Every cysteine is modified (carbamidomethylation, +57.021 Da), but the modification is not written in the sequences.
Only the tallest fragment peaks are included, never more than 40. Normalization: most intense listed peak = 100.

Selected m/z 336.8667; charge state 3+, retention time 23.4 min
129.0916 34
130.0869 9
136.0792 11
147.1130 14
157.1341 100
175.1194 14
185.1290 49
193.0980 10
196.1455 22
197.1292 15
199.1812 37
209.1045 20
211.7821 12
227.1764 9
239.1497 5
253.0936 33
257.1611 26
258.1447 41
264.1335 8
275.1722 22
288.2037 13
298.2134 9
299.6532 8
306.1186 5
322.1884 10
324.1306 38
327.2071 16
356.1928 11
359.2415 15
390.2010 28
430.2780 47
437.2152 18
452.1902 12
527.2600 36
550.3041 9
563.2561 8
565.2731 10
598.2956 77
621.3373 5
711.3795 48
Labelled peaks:
147.1130: y1 +K
275.1722: y2 +Q
390.2010: y3 +D
527.2600: y4 +H
264.1335: y4++
598.2956: y5 +A
299.6532: y5++
711.3795: y6 +I
356.1928: y6++
185.1290: b2 +IA
298.2134: b3 +L
130.0869: y1-NH3
257.1611: y2-H2O
258.1447: y2-NH3
157.1341: a2
199.1812: int(LI-CO)
209.1045: int(AH)
227.1764: int(LI)
253.0936: int(HD)
322.1884: int(IAH)
324.1306: int(AHD)
437.2152: int(IAHD)
452.1902: int(AHDQ)
Top hit: IALIAHDQK
Chance of being right: 0.99
Modifications: none; Molecular formula: C45H77N13O13; Matched intensity: 73%; Backbone bonds with an ion: 7 of 8; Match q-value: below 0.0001; From protein: Methylglyoxal synthase (mgsA, P0CB36); Location: 7-15; Organism: Brucella abortus; Residues the ladder does not order: I1-A2

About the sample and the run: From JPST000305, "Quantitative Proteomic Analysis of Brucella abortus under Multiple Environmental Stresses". Sample source (organism): Brucella abortus. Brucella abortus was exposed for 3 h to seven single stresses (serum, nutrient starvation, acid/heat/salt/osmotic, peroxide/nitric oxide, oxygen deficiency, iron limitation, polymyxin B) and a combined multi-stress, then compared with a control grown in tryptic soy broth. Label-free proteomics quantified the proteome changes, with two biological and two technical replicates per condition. Sample details: strain: 104-M; material: cells. Proteins were digested with trypsin. Measured on Q Exactive.